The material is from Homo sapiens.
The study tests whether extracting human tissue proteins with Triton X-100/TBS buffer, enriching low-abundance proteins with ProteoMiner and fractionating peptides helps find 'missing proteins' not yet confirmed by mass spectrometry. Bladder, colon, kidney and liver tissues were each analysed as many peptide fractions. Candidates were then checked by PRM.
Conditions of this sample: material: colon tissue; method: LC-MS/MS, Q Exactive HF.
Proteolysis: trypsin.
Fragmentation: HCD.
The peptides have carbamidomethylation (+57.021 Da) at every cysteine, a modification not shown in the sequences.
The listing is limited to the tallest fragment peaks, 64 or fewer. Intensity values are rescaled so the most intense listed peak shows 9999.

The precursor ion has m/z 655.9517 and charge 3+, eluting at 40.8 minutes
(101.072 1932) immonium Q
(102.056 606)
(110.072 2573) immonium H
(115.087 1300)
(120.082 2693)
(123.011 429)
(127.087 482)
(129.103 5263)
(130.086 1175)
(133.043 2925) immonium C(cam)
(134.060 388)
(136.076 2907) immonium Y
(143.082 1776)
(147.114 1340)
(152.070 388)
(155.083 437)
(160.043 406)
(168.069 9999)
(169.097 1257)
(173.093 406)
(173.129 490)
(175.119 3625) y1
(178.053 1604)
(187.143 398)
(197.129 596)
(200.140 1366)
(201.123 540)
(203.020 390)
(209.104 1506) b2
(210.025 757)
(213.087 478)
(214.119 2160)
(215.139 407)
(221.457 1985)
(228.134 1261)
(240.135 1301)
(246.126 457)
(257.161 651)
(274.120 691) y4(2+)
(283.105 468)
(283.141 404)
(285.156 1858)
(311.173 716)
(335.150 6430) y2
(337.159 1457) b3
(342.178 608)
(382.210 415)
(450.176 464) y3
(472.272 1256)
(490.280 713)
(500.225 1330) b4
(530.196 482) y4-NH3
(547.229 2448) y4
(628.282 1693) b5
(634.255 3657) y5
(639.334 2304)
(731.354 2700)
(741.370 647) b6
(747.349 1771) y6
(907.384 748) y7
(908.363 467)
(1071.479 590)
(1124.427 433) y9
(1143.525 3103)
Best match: AHQYQITGCCLSPDCR
Estimated probability: 0.99
Modified residues: only the fixed ones
Elemental formula: C79H124N26O27S3
Share of listed intensity explained: 39%
Protein's organism: Homo sapiens
Observed mass: 1964.833 Da